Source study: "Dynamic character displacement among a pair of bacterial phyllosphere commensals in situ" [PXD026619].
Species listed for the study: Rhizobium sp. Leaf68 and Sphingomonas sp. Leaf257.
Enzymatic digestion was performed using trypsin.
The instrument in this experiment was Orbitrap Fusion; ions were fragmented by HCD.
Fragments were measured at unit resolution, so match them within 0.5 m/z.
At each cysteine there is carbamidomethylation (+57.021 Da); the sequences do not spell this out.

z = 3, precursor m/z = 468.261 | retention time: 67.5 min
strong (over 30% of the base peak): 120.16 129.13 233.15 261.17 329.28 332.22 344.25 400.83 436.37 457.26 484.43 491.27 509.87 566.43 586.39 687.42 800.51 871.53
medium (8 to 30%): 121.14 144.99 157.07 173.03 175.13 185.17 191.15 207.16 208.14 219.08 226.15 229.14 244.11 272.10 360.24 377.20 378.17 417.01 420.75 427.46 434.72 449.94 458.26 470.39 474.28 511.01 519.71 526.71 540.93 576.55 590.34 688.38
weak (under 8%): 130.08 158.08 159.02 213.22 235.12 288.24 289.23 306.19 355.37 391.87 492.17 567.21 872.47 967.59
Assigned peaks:
- y6+, 687.42
- y9++, 509.87
- immonium F, 120.16
- y7++, 400.83
- y8++, 436.37
- y8+, 871.53
- y10++, 566.43
- y4+, 457.26
- y3+, 329.28
- y7+, 800.51
- y6++, 344.25
- y5+, 586.39
- b3+, 272.10
- y1+, 175.13
- b2+, 173.03
- y8-H2O++, 427.46
- y1-H2O+, 157.07
- a3+, 244.11
- y6+ M+1, 688.38
- a2+, 144.99
- y4+ M+1, 458.26
- y4++, 229.14
- y7-H2O++, 391.87
- y8+ M+1, 872.47
Matches: {"DGVLFAITEKPGR": "99%"}
Modifications: none
Elemental formula: C63H103N17O19
Observed mass: 1401.761 Da
Residues the ladder does not order: D1-G2, P11-G12